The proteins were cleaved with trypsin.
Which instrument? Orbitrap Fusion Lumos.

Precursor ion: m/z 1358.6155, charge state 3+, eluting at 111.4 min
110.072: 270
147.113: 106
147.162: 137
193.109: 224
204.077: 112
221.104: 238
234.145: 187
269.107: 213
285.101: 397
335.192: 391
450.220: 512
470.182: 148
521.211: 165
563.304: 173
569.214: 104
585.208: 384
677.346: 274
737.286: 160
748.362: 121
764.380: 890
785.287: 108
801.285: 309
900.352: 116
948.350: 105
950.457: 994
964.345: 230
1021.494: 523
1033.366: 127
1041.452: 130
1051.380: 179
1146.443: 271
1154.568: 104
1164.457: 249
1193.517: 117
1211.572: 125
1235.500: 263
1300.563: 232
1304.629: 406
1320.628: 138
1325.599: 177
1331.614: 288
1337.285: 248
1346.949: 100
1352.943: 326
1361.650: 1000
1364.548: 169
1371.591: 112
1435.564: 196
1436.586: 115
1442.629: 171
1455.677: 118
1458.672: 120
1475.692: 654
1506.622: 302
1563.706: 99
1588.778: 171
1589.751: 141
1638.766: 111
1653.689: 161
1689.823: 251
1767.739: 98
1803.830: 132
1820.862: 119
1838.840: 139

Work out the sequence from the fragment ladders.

The neutral mass is 4072.825 Da for the 3+ precursor at m/z 1358.6155.

Series: y; read from: C-terminus; start: water plus a proton (19.018):
y1 147.113: +128.095 = K
y2 234.145: +87.032 = S
y3 335.192: +101.047 = T
y4 450.220: +115.028 = D
y5 563.304: +113.084 = L/I
y6 677.346: +114.042 = N
y7 764.380: +87.034 = S
y8 950.457: +186.077 = W
y9 1021.494: +71.037 = A
y11 1304.629: +283.135 = possibly P + W (order not shown)
y12 1361.650: +57.021 = G
y13 1475.692: +114.042 = N
y14 1588.778: +113.086 = L/I
y15 1689.823: +101.045 = T
y16 1820.862: +131.039 = M
Gap between the last y ion and the whole peptide (MH+): 2252.97 = a gap that this step does not resolve

Take a proton (1.007) as the start and read the b series from the N-terminus:
b2 285.101: +284.094 = possibly H + M(+15.99) (order not shown)
b4 470.182: +185.081 = possibly A + N, or G + Q (order not shown)
b5 585.208: +115.026 = D
b7 801.285: +216.077 = possibly D + T, or E + S (order not shown)
b8 964.345: +163.060 = Y
b9 1051.380: +87.035 = S
b10 1164.457: +113.077 = L/I
b11 1235.500: +71.043 = A
b12 1364.548: +129.048 = E
b14 1506.622: +142.074 = a mass that would fit A + A
b15 1653.689: +147.067 = F
b16 1767.739: +114.050 = N

The complement of y 1820.862 lies 486.24 from b 1767.739: a gap that this step does not resolve

From these steps alone: <gap 284.094><gap 185.081>D<gap 216.077>YSLAE<gap 142.074>FN<gap 486.24>MTLNG<gap 283.135>AWSNLDTSK. Mass does not tell L from I, so L stands for either.

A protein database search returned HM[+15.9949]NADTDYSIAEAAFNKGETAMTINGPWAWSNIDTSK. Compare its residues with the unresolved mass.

284.094 Da is HM[+15.9949], whose residues add up to 284.094.
185.081 Da is NA, whose residues add up to 185.080.
216.077 Da is TD, whose residues add up to 216.075.
142.074 Da is AA, whose residues add up to 142.074.
486.24 Da is KGETA, whose residues add up to 486.244.
283.135 Da is PW, whose residues add up to 283.132.
Total: 4072.821 Da calculated, 4072.825 Da from the precursor.

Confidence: near certain, 98%
Ions assigned: 1361.650 = y12 | 950.457 = y8 | 764.380 = y7 | 1475.692 = y13 | 1021.494 = y9 | 450.220 = y4 | 1304.629 = y11 | 285.101 = b2 | 335.192 = y3 | 585.208 = b5 | 1352.943 = precursor-NH3 3+ | 801.285 = b7 | 1506.622 = b14 | 677.346 = y6 | 1146.443 = b10-H2O | 110.072 = imm(H) | 1235.500 = b11 | 1689.823 = y15 | 1164.457 = b10 | 1337.285 = precursor-CH4SO 3+ | 221.104 = b2-CH4SO | 964.345 = b8 | 234.145 = y2 | 1051.380 = b9 | 563.304 = y5 | 1588.778 = y14 | 1364.548 = b12 | 521.211 = b5-CH4SO | 1653.689 = b15 | 737.286 = b7-CH4SO | 470.182 = b4 | 1803.830 = y16-NH3 | 1041.452 = b19 2+ | 1033.366 = b9-H2O | 1458.672 = y13-NH3 | 1820.862 = y16 | 1455.677 = y27 2+ | 900.352 = b8-CH4SO | 147.113 = y1 | 1767.739 = b16